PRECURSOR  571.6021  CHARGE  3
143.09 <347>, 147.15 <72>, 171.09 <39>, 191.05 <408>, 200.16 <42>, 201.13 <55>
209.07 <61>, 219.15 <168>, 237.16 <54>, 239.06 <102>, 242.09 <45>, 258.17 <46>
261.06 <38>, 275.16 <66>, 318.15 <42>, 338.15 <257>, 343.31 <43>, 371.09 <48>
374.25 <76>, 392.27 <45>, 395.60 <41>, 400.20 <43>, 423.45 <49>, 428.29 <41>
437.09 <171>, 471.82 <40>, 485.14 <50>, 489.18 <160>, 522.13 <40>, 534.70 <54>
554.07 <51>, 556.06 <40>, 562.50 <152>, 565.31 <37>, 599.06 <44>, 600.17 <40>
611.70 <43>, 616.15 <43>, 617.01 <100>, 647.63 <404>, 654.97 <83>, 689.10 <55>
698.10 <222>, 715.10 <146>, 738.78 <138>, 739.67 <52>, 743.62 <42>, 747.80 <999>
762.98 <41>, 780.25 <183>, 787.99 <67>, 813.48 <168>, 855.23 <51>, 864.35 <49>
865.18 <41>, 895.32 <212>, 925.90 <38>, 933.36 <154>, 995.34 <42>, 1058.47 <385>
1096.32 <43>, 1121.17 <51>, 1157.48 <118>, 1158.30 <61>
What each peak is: 147.15 is y1; 191.05 is a2; 219.15 is b2; 258.17 is y2-NH3; 275.16 is y2; 318.15 is b3; 374.25 is y3; 489.18 is y4; 556.06 is b5; 617.01 is y5; 647.63 is y10++; 698.10 is y11++; 738.78 is y12-H2O++; 747.80 is y12++; 780.25 is y6; 813.48 is y13++; 895.32 is y7; 933.36 is b8; 1058.47 is y8; 1096.32 is b9; 1157.48 is y9; 1158.30 is y9 iso1
Match: SMVTHVYDYQDVQK
Assignment confidence: very strong
Formula: C75H113N19O25S
Calculated mass: 1711.7876 Da
Backbone bonds with an ion: 13 of 13
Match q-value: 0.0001
Observed mass: 1711.784 Da

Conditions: Peptides were generated by digestion with trypsin. MS2 spectra: HCD, acquired on Orbitrap Fusion Lumos. Fragment tolerance: 0.5 m/z.